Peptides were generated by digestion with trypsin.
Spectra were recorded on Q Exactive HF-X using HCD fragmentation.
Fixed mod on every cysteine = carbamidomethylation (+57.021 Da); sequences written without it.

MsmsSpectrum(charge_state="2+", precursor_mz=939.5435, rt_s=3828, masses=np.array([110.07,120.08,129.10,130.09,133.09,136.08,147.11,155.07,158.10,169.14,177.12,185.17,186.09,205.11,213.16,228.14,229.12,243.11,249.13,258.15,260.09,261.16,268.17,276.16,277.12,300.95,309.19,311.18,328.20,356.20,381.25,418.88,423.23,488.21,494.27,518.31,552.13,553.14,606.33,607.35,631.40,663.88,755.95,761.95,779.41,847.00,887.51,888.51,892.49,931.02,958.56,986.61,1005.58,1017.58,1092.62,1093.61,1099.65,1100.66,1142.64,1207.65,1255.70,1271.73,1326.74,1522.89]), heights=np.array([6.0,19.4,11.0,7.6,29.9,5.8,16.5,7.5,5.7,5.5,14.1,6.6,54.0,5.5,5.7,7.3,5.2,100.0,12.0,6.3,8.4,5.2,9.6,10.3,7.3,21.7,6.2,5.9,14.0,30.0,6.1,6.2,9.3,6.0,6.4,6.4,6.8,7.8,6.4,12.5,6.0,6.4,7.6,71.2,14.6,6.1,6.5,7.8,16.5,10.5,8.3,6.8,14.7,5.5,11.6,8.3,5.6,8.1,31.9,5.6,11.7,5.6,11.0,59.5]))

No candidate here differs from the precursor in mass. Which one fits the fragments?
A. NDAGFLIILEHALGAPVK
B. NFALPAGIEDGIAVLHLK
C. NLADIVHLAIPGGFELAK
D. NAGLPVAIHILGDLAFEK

D, which is NAGLPVAIHILGDLAFEK.

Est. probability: 99%
Peak annotations: {"b3": 243.11, "y14²⁺": 761.95, "y14": 1522.89, "b2": 186.09, "y10": 1142.64, "b4": 356.20, "imm F": 120.08, "y8": 892.49, "y1": 147.11, "y9": 1005.58, "y7": 779.41, "a4": 328.20, "y5": 607.35, "int FE-CO": 249.13, "y1-H2O": 129.10, "y2": 276.16, "int GLP": 268.17, "y3": 423.23, "y1-NH3": 130.09, "int FE": 277.12, "b7-NH3": 606.33, "y4": 494.27, "y12²⁺": 663.88, "y2-H2O": 258.15, "int LPVA": 381.25, "y16²⁺": 847.00, "imm H": 110.07, "a2": 158.10, "b13": 1271.73, "int DL": 229.12}